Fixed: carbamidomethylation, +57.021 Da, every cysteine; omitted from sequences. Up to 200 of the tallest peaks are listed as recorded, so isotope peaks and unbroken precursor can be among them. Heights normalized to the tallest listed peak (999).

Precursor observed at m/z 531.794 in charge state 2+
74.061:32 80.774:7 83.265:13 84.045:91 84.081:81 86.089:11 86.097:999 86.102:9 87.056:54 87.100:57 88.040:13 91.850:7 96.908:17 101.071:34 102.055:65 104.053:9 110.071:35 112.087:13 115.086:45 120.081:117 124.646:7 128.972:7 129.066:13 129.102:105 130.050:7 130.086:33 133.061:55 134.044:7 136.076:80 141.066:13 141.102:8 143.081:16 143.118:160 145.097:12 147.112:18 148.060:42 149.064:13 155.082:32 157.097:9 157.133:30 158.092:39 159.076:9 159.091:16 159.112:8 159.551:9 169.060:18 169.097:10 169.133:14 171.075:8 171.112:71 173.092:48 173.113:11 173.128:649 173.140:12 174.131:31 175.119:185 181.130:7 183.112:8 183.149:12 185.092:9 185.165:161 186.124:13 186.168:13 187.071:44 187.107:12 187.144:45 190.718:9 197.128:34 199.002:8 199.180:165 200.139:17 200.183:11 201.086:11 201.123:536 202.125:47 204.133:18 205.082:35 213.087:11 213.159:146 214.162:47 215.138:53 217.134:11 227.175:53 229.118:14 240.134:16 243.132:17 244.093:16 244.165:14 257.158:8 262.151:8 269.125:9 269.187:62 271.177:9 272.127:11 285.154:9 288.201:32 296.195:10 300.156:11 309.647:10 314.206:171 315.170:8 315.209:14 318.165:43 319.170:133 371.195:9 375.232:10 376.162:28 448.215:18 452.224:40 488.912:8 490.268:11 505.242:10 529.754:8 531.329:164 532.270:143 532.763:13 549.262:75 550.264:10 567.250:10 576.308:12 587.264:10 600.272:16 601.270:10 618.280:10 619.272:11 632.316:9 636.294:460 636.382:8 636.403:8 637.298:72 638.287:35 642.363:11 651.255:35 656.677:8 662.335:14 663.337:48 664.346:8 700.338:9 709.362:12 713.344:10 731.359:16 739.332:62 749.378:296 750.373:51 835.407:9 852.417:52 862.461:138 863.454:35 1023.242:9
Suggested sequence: SLLLSTEGSR
Certainty: firm
Modified residues: none
Formula: C44H79N13O17
Monoisotopic mass: 1061.5717 Da
Intensity explained: 58%
Backbone bonds with an ion: 8 of 9
Precursor neutral mass: 1061.573 Da
Ion assignments:
175.119: y1
262.151: y2
319.170: y3
448.215: y4
549.262: y5
636.294: y6
749.378: y7
862.461: y8
201.123: b2
314.206: b3
158.092: y1-NH3
618.280: y6-H2O
619.272: y6-NH3
309.647: y6-H2O++
183.112: b2-H2O
296.195: b3-H2O
173.128: a2
159.076: int(EG-CO)
169.060: int(EG-H2O)
187.071: int(EG)
199.180: int(LL-CO)
227.175: int(LL)
74.061: imm(T)
84.045: imm(E-H2O)
86.097: imm(L/I)
102.055: imm(E)
112.087: imm(R-NH3)
87.100: imm(L/I) M+1
174.131: a2 M+1
200.183: int(LL-CO) M+1
202.125: b2 M+1
315.209: b3 M+1
550.264: y5 M+1
637.298: y6 M+1

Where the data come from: Source organism: Phormidium sp. OSCR. Recorded for this sample: material: cell pellet; treatment: 13C-bicarbonate (2% 13C); setting: stirred photobioreactor, 16:8 h light:dark. The proteins had been digested by trypsin. Peptides were fragmented with HCD and the spectra were recorded on Q Exactive.